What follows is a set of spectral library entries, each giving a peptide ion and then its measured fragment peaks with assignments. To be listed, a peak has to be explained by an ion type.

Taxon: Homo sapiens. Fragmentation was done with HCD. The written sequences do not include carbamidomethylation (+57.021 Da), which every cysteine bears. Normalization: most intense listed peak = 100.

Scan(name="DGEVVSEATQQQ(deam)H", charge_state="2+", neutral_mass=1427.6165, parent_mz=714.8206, MZ=[101.0714, 102.0555, 110.0720, 145.0614, 156.0773, 171.1497, 173.0564, 187.0721, 199.1445, 217.0824, 229.1183, 258.1096, 267.1100, 274.1045, 284.0891, 285.1209, 286.1400, 288.1194, 302.0996, 358.1723, 373.1737, 383.1559, 389.1701, 395.1679, 396.1528, 401.1684, 413.1798, 523.2303, 524.2107, 541.2403, 642.2868, 695.3120, 842.3680, 911.3859, 929.4006, 1011.4515, 1028.4683, 1127.5398], rel=[2, 13, 4, 5, 9, 4, 19, 6, 3, 3, 4, 4, 3, 10, 8, 7, 3, 3, 100, 3, 8, 4, 3, 5, 7, 27, 9, 3, 7, 3, 13, 2, 5, 6, 39, 2, 23, 4], annotation=["imm Q", "imm E", "imm H", "a2", "y1", "internal VV-CO", "b2", "internal GE", "internal VV", "internal SE", "internal EV", "internal QQ(deam)", "y2-H2O", "a3", "b3-H2O", "y2", "internal GEV", "internal SEA", "b3", "internal TQQ", "a4", "b4-H2O", "internal SEAT", "y3-H2O", "y3-NH3", "b4", "y3", "y4-H2O", "y4-NH3", "y4", "y5", "y6-H2O", "y7", "y8-H2O", "y8", "y9-NH3", "y9", "y10"])
How sure: very strong, 99%

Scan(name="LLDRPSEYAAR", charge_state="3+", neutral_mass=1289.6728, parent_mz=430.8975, MZ=[136.0757, 143.0814, 157.1081, 158.0926, 175.1190, 199.1805, 201.1234, 227.1751, 229.1184, 229.1294, 246.1564, 272.1353, 300.1664, 317.1931, 385.2190, 397.1959, 463.2286, 466.7321, 475.2457, 480.2566, 523.7542, 524.2484, 532.7593, 580.2962, 589.3013, 591.2899, 609.3000, 696.3307, 775.3731, 776.3600, 783.4348, 793.3838, 811.4307, 932.4509, 1047.4834], rel=[9, 1, 1, 4, 14, 21, 2, 2, 1, 5, 3, 5, 1, 9, 6, 6, 1, 4, 38, 9, 3, 4, 71, 5, 100, 1, 3, 5, 3, 1, 2, 31, 3, 6, 3], annotation=["imm Y", "internal AA", "y1-H2O", "y1-NH3", "y1", "a2", "internal LD-CO", "b2", "internal LD", "y2-NH3", "y2", "internal DR", "y3-NH3", "y3", "internal LDR", "y7(2+)", "y4-NH3", "y8-NH3(2+)", "y8(2+)", "y4", "y9-H2O(2+)", "y9-NH3(2+)", "y9(2+)", "y10-H2O(2+)", "y10(2+)", "y5-H2O", "y5", "y6", "y7-H2O", "y7-NH3", "a7", "y7", "b7", "y8-NH3", "y9-NH3"])
How sure: very strong, 99%

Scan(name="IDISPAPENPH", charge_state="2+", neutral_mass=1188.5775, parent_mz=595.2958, MZ=[102.0554, 110.0719, 141.1024, 156.0768, 169.0972, 185.0924, 201.1235, 229.1185, 235.1212, 253.1298, 256.1293, 297.1378, 314.2073, 316.1502, 341.1453, 342.2023, 367.1744, 381.1828, 411.2242, 424.6984, 429.2342, 509.2361, 593.2678, 664.3043, 744.3310, 761.3575, 848.3920, 961.4749, 1076.4912], rel=[6, 13, 13, 16, 14, 7, 51, 52, 8, 32, 7, 11, 6, 26, 17, 22, 9, 43, 9, 15, 21, 17, 79, 17, 7, 100, 39, 9, 7], annotation=["imm E", "imm H", "internal PA-CO", "y1", "internal PA", "internal SP", "a2", "b2", "y2-H2O", "y2", "internal SPA", "y5(2+)", "a3", "internal DIS", "internal PEN", "b3", "y3", "y7(2+)", "b4-H2O", "y8(2+)", "b4", "internal PAPEN", "y5", "y6", "y7-NH3", "y7", "y8", "y9", "y10"])
How sure: very strong, 99%

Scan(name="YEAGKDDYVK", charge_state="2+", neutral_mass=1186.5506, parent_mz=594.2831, MZ=[102.0551, 129.1023, 130.0863, 136.0757, 147.1129, 186.1237, 246.1812, 257.1605, 265.1182, 293.1131, 364.1503, 394.1248, 409.2449, 412.7110, 448.2298, 493.1958, 503.7465, 512.7516, 524.2723, 585.2791, 585.7748, 621.2825, 639.2987, 664.2927, 767.3908, 779.3205, 824.4154, 895.4517, 942.3849, 1006.4802, 1024.4938, 1041.4515], rel=[4, 24, 21, 100, 37, 4, 7, 3, 70, 47, 5, 3, 10, 5, 31, 3, 19, 16, 6, 4, 4, 2, 9, 2, 5, 7, 20, 58, 8, 3, 9, 4], annotation=["imm E", "y1-H2O", "y1-NH3", "imm Y", "y1", "internal GK", "y2", "internal AGK", "a2", "b2", "b3", "internal DDY", "y3", "y7(2+)", "y8(2+)", "internal DDYV", "y9-H2O(2+)", "y9(2+)", "y4", "prec-H2O(2+)", "prec-NH3(2+)", "y5-H2O", "y5", "b6", "y6", "b7", "y7", "y8", "b8", "y9-H2O", "y9", "b9"])
How sure: very strong, 99%